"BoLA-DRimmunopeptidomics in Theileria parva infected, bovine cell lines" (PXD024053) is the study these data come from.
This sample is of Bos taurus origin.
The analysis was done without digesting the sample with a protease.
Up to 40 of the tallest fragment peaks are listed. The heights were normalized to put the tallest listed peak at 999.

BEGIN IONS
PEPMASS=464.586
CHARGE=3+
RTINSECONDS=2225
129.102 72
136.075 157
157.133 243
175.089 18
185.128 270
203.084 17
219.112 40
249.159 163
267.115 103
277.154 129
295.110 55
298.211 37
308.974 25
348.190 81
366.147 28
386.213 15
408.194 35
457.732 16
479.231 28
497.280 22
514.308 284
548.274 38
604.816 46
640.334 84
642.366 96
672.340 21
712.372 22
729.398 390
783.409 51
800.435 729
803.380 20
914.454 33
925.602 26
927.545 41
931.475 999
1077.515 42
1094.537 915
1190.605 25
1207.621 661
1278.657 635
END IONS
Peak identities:
  514.31 y4
  642.37 y5
  729.40 y6
  800.44 y7
  931.48 y8
  1094.54 y9
  1207.62 y10
  1278.66 y11
  185.13 b2
  298.21 b3
  129.10 y1-H2O
  497.28 y4-NH3
  712.37 y6-NH3
  783.41 y7-NH3
  914.45 y8-NH3
  457.73 y8-NH3 2+
  1077.52 y9-NH3
  1190.61 y10-NH3
  157.13 a2
  175.09 int(MA-CO)
  203.08 int(MA)
  249.16 int(LY-CO)
  267.12 int(YM-CO)
  277.15 int(LY)
  295.11 int(YM)
  348.19 int(ALY)
  366.15 int(YMA)
  408.19 int(LYM)
  479.23 int(ALYM)
  136.08 imm. Y
Hits:
  IALYMASQPRNK - 99%
Formula: C61H102N18O17S
Monoisotopic mass: 1390.7391 Da
Intensity explained: 95%
Measured neutral mass: 1390.736 Da